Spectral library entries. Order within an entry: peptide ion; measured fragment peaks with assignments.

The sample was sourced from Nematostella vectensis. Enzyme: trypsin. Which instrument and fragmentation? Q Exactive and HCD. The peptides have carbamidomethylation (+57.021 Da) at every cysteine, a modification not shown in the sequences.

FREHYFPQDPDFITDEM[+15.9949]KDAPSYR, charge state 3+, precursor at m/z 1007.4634
m=213.087 h=87
m=341.145 h=279 int(PQD)
m=350.217 h=41
m=360.155 h=153 int(PDF)
m=425.724 h=83
m=491.243 h=46
m=522.267 h=449 y4
m=553.231 h=115
m=570.280 h=137 b4
m=593.304 h=538 y5
m=610.776 h=225 b9 2+
m=611.279 h=272 b9 2+ 13C
m=663.802 h=168
m=689.314 h=46 int(PDFITD)
m=700.294 h=49 int(PQDPDF)
m=705.347 h=41 a5
m=716.817 h=264 b11 2+
m=720.345 h=84
m=722.344 h=509
m=733.340 h=268 b5
m=758.373 h=48
m=776.354 h=47
m=776.856 h=85
m=790.353 h=211 b12 2+
m=790.851 h=258 b12 2+ 13C
m=793.876 h=232
m=840.458 h=104
m=846.895 h=150 b13 2+
m=850.439 h=312
m=852.415 h=169 a6
m=864.147 h=97
m=880.408 h=818 b6
m=890.914 h=42
m=899.919 h=690
m=954.941 h=104
m=981.480 h=229
m=998.066 h=129
m=998.554 h=46
m=1001.121 h=133
m=1002.138 h=82
m=1019.453 h=104 b16 2+
m=1057.556 h=49
m=1069.989 h=144
m=1085.470 h=42
m=1105.515 h=130 b8
m=1110.536 h=226
m=1111.524 h=111
m=1144.018 h=49
m=1149.528 h=87
m=1204.536 h=41
m=1205.037 h=86
m=1214.049 h=99
m=1220.547 h=999 b9
m=1225.557 h=235
m=1249.559 h=121
m=1326.600 h=601
m=1386.682 h=210
m=1432.618 h=198 b11
m=1439.671 h=157
m=1580.678 h=50
m=1586.746 h=81
m=1798.830 h=121
m=1799.826 h=152
m=1909.848 h=48
How sure: fairly high, 90%

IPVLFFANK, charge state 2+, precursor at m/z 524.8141
m=74.061 h=53
m=84.045 h=76
m=84.081 h=136 imm K-NH3
m=85.102 h=16
m=86.097 h=999 imm L/I
m=87.056 h=30 imm N
m=88.040 h=34
m=97.936 h=54
m=101.071 h=45
m=102.055 h=93
m=104.053 h=36
m=110.072 h=60
m=115.087 h=158
m=120.081 h=440 imm F
m=127.087 h=26
m=129.066 h=16
m=129.102 h=322 y1-H2O
m=130.086 h=62 y1-NH3
m=133.043 h=38
m=136.076 h=95
m=143.081 h=43
m=143.118 h=30
m=147.113 h=104 y1
m=155.081 h=42
m=159.092 h=28
m=169.134 h=236 int(PV-CO)
m=173.092 h=111
m=173.129 h=53
m=175.119 h=83
m=183.149 h=73 a2
m=187.144 h=78
m=197.128 h=243 int(PV)
m=199.181 h=34
m=201.087 h=103
m=201.123 h=209
m=211.144 h=91 b2
m=215.139 h=29
m=219.149 h=51
m=226.118 h=17
m=229.118 h=71
m=234.123 h=16
m=244.165 h=53
m=252.949 h=32
m=260.197 h=28
m=261.157 h=50 y2
m=310.212 h=62 b3
m=318.182 h=35
m=332.193 h=33 y3
m=341.181 h=60
m=343.196 h=17
m=348.155 h=17
m=440.274 h=17
m=468.270 h=148 y8 2+
m=479.264 h=59 y4
m=553.358 h=15
m=602.391 h=67
m=614.853 h=32
m=626.333 h=75 y5
m=701.457 h=15
m=739.413 h=138 y6
m=783.438 h=55
m=838.483 h=69 y7
m=848.518 h=34
m=935.530 h=33 y8
How sure: high, 99%

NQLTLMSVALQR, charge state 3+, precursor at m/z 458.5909
m=101.072 h=34 imm Q
m=102.055 h=36
m=104.053 h=636 imm M
m=110.072 h=33
m=120.081 h=350
m=129.102 h=331
m=130.087 h=68
m=132.077 h=69
m=136.076 h=40
m=143.118 h=107
m=147.059 h=90
m=147.113 h=106
m=157.097 h=138
m=157.133 h=68
m=159.092 h=86
m=159.113 h=203 int(SV-CO)
m=175.054 h=76
m=175.119 h=288 y1
m=187.108 h=74 int(SV)
m=187.144 h=219 int(LT-CO)
m=199.181 h=84
m=215.139 h=129 int(LT)
m=226.082 h=90 b2-NH3
m=240.134 h=113 int(SVA-H2O)
m=243.109 h=271 b2
m=244.092 h=40
m=258.145 h=79 int(SVA)
m=260.196 h=35
m=269.125 h=37
m=286.150 h=87 y2-NH3
m=294.180 h=81
m=303.177 h=227 y2
m=303.210 h=33
m=310.141 h=121
m=329.181 h=101
m=339.165 h=33 b3-NH3
m=356.194 h=92 b3
m=376.220 h=35
m=379.750 h=85
m=385.695 h=35
m=399.228 h=32
m=416.259 h=398 y3
m=422.203 h=41
m=436.294 h=158
m=439.230 h=249 b4-H2O
m=449.285 h=81
m=487.299 h=999 y4
m=515.366 h=74
m=533.295 h=34
m=535.287 h=36
m=552.314 h=174 b5-H2O
m=570.321 h=38 b5
m=586.367 h=170 y5
m=588.374 h=123
m=644.409 h=86
m=645.411 h=241
m=659.405 h=198
m=661.354 h=32
m=673.399 h=354 y6
m=741.361 h=201
m=758.491 h=97
m=770.384 h=40 b7-H2O
m=772.499 h=34
m=774.432 h=72
How sure: high, 99%

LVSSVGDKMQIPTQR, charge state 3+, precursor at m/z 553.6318
m=120.081 h=215
m=129.102 h=343
m=130.086 h=34
m=136.076 h=128
m=147.113 h=87
m=166.061 h=182
m=171.113 h=33
m=173.129 h=180
m=175.119 h=209 y1
m=176.019 h=65
m=185.165 h=999 a2
m=187.107 h=51 int(VS)
m=193.097 h=59
m=201.123 h=96
m=213.160 h=302 b2
m=215.139 h=83
m=219.088 h=169
m=220.046 h=64
m=226.118 h=59
m=243.134 h=54
m=251.143 h=67 y4 2+
m=256.129 h=57
m=269.107 h=33
m=272.124 h=72 int(VGD)
m=272.171 h=137
m=280.067 h=90
m=283.142 h=63
m=298.077 h=280
m=316.088 h=197
m=324.092 h=189
m=334.113 h=101
m=342.104 h=258
m=372.260 h=78
m=417.221 h=60
m=427.712 h=34
m=484.251 h=55 y4-NH3
m=501.279 h=794 y4
m=515.249 h=54
m=530.302 h=121
m=531.259 h=33
m=535.257 h=84
m=536.246 h=81
m=587.310 h=163 y10 2+
m=614.361 h=138 y5
m=636.839 h=77 y11 2+
m=673.336 h=62
m=680.354 h=148 y12 2+
m=681.387 h=97
m=705.329 h=33
m=715.364 h=77 y13-NH3 2+
m=723.870 h=837 y13 2+
m=728.867 h=57
m=730.862 h=144
m=742.422 h=188 y6
m=773.409 h=88 y14 2+
m=774.424 h=276
m=807.369 h=75
m=833.390 h=64
m=863.469 h=56
m=873.460 h=236 y7
m=899.433 h=102
m=946.463 h=81
m=970.476 h=94
m=1173.606 h=65 y10
How sure: fairly high, 90%

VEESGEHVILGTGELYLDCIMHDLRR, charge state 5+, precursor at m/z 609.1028
m=219.149 h=284
m=222.655 h=49 y3 2+
m=225.098 h=52
m=229.118 h=295 b2
m=247.144 h=66
m=249.160 h=153 int(LY-CO)
m=277.155 h=52 int(LY)
m=288.119 h=53 int(TGE)
m=444.303 h=80 y3
m=470.765 h=53 y7 2+
m=497.911 h=32 y11 3+
m=498.247 h=56 y11 3+ 13C
m=547.828 h=130
m=550.776 h=463 y8 2+
m=572.334 h=58
m=578.005 h=33
m=598.351 h=33
m=599.778 h=54 y9-NH3 2+
m=629.352 h=101
m=637.334 h=62
m=643.364 h=32
m=649.377 h=95
m=654.890 h=76
m=656.324 h=53 y10-NH3 2+
m=661.303 h=66
m=664.831 h=906 y10 2+
m=672.111 h=101
m=696.364 h=82
m=696.616 h=76
m=700.388 h=116
m=700.616 h=178
m=700.870 h=277
m=703.387 h=33
m=704.427 h=61
m=719.347 h=74 b14 2+
m=732.417 h=54
m=732.906 h=77
m=733.395 h=68
m=734.351 h=57
m=737.388 h=153
m=737.634 h=158
m=737.860 h=103
m=746.362 h=999 y11 2+
m=752.353 h=33
m=756.452 h=50
m=768.320 h=69 b7
m=798.449 h=63
m=802.902 h=363 y12 2+
m=813.474 h=99
m=816.466 h=57
m=833.454 h=56
m=863.390 h=54
m=867.398 h=133
m=867.932 h=53
m=895.936 h=124 y14 2+
m=966.465 h=58 y16-NH3 2+
m=974.963 h=78 y16 2+
m=975.470 h=133 y16 2+ 13C
m=980.466 h=152 b9
m=1093.559 h=95 b10
m=1094.649 h=98
m=1150.574 h=33 b11
m=1209.573 h=59
m=1437.680 h=82 b14
How sure: high, 99%

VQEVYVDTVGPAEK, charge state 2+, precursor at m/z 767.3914
m=110.071 h=108
m=115.087 h=67
m=117.103 h=103
m=129.103 h=99 y1-H2O
m=136.076 h=597 imm Y
m=147.113 h=46 y1
m=175.119 h=162
m=181.097 h=406
m=203.121 h=49
m=204.138 h=88
m=207.112 h=46
m=211.108 h=112 b2-NH3
m=226.119 h=224 int(GPA)
m=228.134 h=317 b2
m=248.124 h=85
m=258.108 h=52
m=290.113 h=49
m=296.106 h=56
m=297.156 h=202
m=307.075 h=59
m=324.101 h=136
m=325.150 h=243
m=335.149 h=139
m=339.202 h=97
m=355.161 h=50 int(GPAE)
m=357.177 h=280 b3
m=364.168 h=84
m=366.177 h=85
m=389.182 h=50
m=392.162 h=124
m=394.171 h=95
m=403.197 h=75
m=440.160 h=53
m=444.245 h=83 y4
m=456.246 h=65 b4
m=457.186 h=319
m=459.185 h=134
m=485.180 h=90
m=488.216 h=87
m=501.268 h=195 y5
m=561.243 h=78
m=575.227 h=81
m=620.248 h=339
m=641.279 h=86
m=643.271 h=49
m=648.248 h=48
m=649.246 h=65
m=658.298 h=586
m=659.300 h=617
m=701.380 h=58 y7
m=749.416 h=55
m=816.407 h=81 y8
m=846.367 h=77
m=847.358 h=62
m=883.407 h=617
m=884.411 h=959
m=885.410 h=999
m=915.476 h=103 y9
m=1078.539 h=210 y10
m=1177.605 h=70 y11
m=1207.553 h=74
m=1208.560 h=138
m=1209.556 h=288
m=1306.652 h=92 y12
How sure: high, 99%